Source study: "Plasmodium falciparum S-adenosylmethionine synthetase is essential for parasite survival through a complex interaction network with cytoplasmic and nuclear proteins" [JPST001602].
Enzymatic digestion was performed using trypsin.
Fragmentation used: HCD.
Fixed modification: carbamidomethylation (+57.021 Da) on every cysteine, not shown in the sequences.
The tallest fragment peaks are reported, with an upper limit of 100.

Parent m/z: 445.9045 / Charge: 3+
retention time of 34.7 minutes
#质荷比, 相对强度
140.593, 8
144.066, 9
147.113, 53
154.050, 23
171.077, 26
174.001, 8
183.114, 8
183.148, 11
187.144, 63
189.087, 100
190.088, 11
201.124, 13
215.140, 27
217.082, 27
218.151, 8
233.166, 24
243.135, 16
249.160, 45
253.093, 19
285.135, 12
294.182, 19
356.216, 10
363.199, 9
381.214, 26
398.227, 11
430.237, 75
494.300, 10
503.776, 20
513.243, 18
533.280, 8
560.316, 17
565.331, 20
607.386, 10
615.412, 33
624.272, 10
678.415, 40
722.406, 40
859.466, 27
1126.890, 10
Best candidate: SELFHDIISFK
Match confidence: high, 99%
PTMs: none | Elemental formula: C63H94N14O18 | Theoretical neutral mass: 1334.6871 Da | Explained intensity: 59% | Bonds covered: 9 of 10 | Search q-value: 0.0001 | Neutral mass: 1334.692 Da
Explained peaks: 147.113: y1 | 294.182: y2 | 381.214: y3 | 494.300: y4 | 607.386: y5 | 722.406: y6 | 859.466: y7 | 430.237: y7++ | 503.776: y8++ | 560.316: y9++ | 217.082: b2 | 363.199: y3-H2O | 189.087: a2 | 183.114: int. IS-H2O | 201.124: int. IS | 215.140: int. EL-CO | 243.135: int. EL | 253.093: int. HD | 285.135: int. FH | 513.243: int. LFHD